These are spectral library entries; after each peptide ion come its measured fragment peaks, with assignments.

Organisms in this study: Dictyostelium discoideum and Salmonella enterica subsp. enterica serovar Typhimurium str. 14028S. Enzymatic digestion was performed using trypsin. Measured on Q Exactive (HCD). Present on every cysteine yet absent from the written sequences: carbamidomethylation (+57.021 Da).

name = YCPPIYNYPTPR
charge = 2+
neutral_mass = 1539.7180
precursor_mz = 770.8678
MZ,rel. int.,ion
100.154,12,
104.438,12,
119.049,21,
120.081,53,
126.054,12,
127.086,15,
129.102,26,
131.085,12,
136.075,224,Y immonium
143.118,40,
147.112,58,
153.009,12,
160.042,25,
171.112,42,
176.019,15,
178.053,102,
181.097,270,
183.148,51,internal PI-CO
185.163,15,
201.123,19,
207.111,17,
207.819,11,
210.025,23,
211.142,25,internal PI
220.063,56,
230.114,12,
272.087,14,
296.105,21,a2
307.073,20,
308.194,24,internal PPI
320.100,60,
324.101,89,b2
470.269,45,y4
539.154,12,
560.793,169,y9++
561.287,50,
609.317,999,y10++
633.332,24,y5
637.252,14,
656.272,12,
668.633,14,
720.394,16,
738.356,14,
747.367,14,y6
756.188,13,
910.443,105,y7
911.435,18,
1023.510,49,y8
1085.441,16,
1120.578,150,y9
1121.564,58,
1200.603,17,y10-NH3
1217.626,345,y10
ID confidence: high

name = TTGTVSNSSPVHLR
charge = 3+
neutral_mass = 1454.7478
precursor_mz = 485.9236
MZ,rel. int.,ion
101.060,124,
101.071,55,
110.071,105,H immonium
111.044,262,
112.076,130,
113.071,68,
120.080,53,
129.054,297,
129.102,259,
130.086,763,
131.081,82,internal TG-CO
136.075,149,
140.070,58,
141.065,65,internal TG-H2O
141.102,53,
147.065,146,
147.112,99,
157.061,52,
157.097,335,
159.076,235,internal TG
169.133,153,internal PV-CO
173.128,169,internal TV-CO
175.107,599,a2
175.119,143,y1
184.071,50,internal SN-H2O
185.092,185,b2-H2O
187.108,58,internal VS
197.128,77,internal PV
201.122,68,internal TV
202.082,148,internal SN
203.102,418,b2
212.139,53,
228.134,78,
240.134,195,
242.113,129,b3-H2O
247.106,64,
288.202,152,y2
311.195,230,y5++
343.160,51,b4-H2O
345.174,49,internal GTVS
354.710,61,y6++
373.208,81,
387.273,164,
418.217,167,
425.261,270,y3
455.246,61,y8++
472.248,92,
490.248,82,y9-NH3++
498.763,231,y9++
524.327,112,y4
548.294,64,y10++
618.323,61,y12-H2O++
618.823,63,y12-NH3++
621.381,999,y5
627.337,73,y12++
627.827,56,
643.287,52,
708.416,290,y6
795.444,351,y7
835.429,112,
909.489,210,y8
979.496,96,y9-NH3
996.518,502,y9
998.503,62,
ID confidence: high

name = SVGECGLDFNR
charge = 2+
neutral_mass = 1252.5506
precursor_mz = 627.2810
MZ,rel. int.,ion
110.071,32,
114.091,49,
120.081,204,F immonium
127.086,48,
129.054,35,
129.102,114,
130.086,33,
133.043,118,C(cam) immonium
136.075,158,
141.065,41,
143.118,123,
147.112,69,
155.081,50,
157.133,106,
159.076,77,internal GE-CO
159.112,999,a2
173.129,67,
175.086,47,
175.119,227,y1
178.053,36,
183.148,99,
185.128,74,
187.071,140,internal GE
187.107,284,b2
200.139,119,
201.123,38,
211.144,52,
215.139,45,
217.097,41,
219.148,34,
235.107,738,internal DF-CO
244.128,130,b3
263.102,105,internal DF
289.161,52,y2
345.223,39,
347.100,46,internal GEC
349.164,85,
378.130,32,
431.736,71,
436.229,222,y3
441.197,129,y7++
462.247,136,
506.969,43,
513.269,50,
546.292,36,
551.256,214,y4
591.293,174,
664.340,90,y5
688.301,40,
706.317,574,
721.361,351,y6
855.409,52,
863.368,42,
864.367,49,y7-NH3
872.429,34,
881.391,385,y7
956.454,52,
968.412,62,
1010.435,76,y8
1025.512,39,
1026.545,34,
1027.540,35,
1067.454,571,y9
1082.558,32,
ID confidence: high

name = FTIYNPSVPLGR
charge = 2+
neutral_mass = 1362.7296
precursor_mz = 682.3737
MZ,rel. int.,ion
101.071,36,
102.055,86,
110.071,152,
120.080,487,F immonium
127.086,90,
129.102,389,
130.086,68,
136.075,538,Y immonium
141.102,34,
143.117,164,
147.112,173,
157.133,90,
159.076,57,
159.091,97,
173.128,93,
175.118,107,y1
176.106,84,
183.112,35,
183.149,98,internal PL-CO
185.128,29,
185.164,104,
187.144,60,internal TI-CO
193.096,89,
197.128,70,internal VP
199.179,86,
201.123,104,
204.134,34,
211.143,53,internal PL
212.102,76,internal NP
215.138,290,internal TI
221.128,136,a2
231.113,234,b2-H2O
240.134,32,
243.132,183,
244.164,77,
249.122,193,b2
249.159,80,internal IY-CO
266.149,57,internal PSV-H2O
277.154,35,internal IY
278.112,88,internal YN
284.160,59,internal PSV
294.180,31,
301.187,30,
325.186,57,
338.205,59,
344.196,288,b3-H2O
362.204,93,b3
363.215,82,y7++
391.197,30,internal IYN
425.244,31,y4-NH3
442.275,373,y4
480.242,67,
509.233,68,
622.317,33,
628.377,47,y6
706.338,256,
725.428,999,y7
743.385,61,
819.415,33,
839.469,325,y8
1002.531,400,y9
1007.501,110,
1115.616,101,y10
1120.587,30,
ID confidence: high